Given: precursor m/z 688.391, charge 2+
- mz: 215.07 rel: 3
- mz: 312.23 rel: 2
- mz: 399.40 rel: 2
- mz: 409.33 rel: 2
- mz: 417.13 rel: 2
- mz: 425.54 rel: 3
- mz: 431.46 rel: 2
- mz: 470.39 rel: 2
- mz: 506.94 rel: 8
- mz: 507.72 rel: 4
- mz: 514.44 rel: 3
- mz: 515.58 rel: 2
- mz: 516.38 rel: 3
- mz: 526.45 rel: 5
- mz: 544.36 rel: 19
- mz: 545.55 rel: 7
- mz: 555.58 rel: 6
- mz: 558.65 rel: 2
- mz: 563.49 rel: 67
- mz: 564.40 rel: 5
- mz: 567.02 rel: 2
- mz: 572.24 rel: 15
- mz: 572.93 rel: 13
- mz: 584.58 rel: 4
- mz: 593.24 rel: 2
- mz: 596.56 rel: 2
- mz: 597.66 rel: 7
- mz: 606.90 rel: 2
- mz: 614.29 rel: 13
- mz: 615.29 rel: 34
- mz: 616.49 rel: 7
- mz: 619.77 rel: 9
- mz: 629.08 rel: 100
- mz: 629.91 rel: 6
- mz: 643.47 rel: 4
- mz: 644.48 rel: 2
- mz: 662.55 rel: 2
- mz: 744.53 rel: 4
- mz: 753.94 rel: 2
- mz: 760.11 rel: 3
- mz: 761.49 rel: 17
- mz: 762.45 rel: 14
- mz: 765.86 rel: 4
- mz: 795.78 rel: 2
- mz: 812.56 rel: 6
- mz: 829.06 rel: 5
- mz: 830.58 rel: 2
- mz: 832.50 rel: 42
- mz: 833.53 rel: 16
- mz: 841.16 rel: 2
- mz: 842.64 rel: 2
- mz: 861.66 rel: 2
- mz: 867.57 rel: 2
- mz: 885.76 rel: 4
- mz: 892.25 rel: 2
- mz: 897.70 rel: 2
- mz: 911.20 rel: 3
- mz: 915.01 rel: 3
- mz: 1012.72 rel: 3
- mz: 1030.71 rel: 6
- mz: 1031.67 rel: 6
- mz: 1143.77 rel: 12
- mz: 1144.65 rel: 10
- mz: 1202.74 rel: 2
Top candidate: RNPFVFAPTLLT
Posterior probability: 0.99
Modifications: none
Calculated mass: 1374.7660 Da
Intensity explained: 68%
Backbone bonds with an ion: 6 of 11
Taxon: Homo sapiens
Fragment assignments: y5-H2O (526.45), y5 (544.36), y5 13C (545.55), b10-H2O²⁺ (563.49), b10²⁺ (572.24), b5 (614.29), y6 (615.29), y6 13C (616.49), b11²⁺ (629.08), b6 (761.49), b7 (832.50), b7 13C (833.53), b9-H2O (1012.72), b9 (1030.71), b10 (1143.77), b10 13C (1144.65)

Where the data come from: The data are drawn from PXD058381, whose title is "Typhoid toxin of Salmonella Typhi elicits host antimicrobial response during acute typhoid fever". The sample was sourced from Homo sapiens. Sample details: material: blood plasma, immunodepleted of 14 abundant proteins. Proteins were digested with trypsin. The measurements used LTQ Orbitrap Elite as the mass spectrometer and CID for fragmentation. Fragment m/z values are accurate only to about 0.5.